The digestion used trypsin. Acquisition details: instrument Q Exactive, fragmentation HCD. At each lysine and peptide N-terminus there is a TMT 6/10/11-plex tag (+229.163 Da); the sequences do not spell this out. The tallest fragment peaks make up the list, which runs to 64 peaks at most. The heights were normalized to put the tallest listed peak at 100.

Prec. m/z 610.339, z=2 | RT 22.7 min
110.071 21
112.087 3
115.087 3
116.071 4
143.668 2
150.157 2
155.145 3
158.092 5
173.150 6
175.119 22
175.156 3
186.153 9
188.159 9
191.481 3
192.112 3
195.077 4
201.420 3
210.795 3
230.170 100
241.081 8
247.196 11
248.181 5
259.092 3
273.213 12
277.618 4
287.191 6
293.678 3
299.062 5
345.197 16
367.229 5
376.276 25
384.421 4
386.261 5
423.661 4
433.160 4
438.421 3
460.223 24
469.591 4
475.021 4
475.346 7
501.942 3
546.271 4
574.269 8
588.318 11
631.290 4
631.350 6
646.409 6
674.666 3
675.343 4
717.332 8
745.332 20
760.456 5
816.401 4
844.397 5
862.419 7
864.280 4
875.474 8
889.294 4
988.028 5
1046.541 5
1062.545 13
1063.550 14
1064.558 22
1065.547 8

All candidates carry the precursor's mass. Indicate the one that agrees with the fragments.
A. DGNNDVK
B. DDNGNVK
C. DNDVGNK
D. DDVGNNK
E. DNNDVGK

B. Totals of matched b and y ions: 6 for A, 11 for B, 6 for C, 6 for D and 4 for E.

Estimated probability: 0.99
Identified fragments: 230.170 (cleaved tag); 345.197 (b1); 376.276 (y1); 460.223 (b2); 475.346 (y2); 546.271 (a3); 574.269 (b3); 631.290 (b4); 646.409 (y4); 717.332 (a5); 745.332 (b5); 760.456 (y5); 816.401 (a6); 844.397 (b6); 875.474 (y6)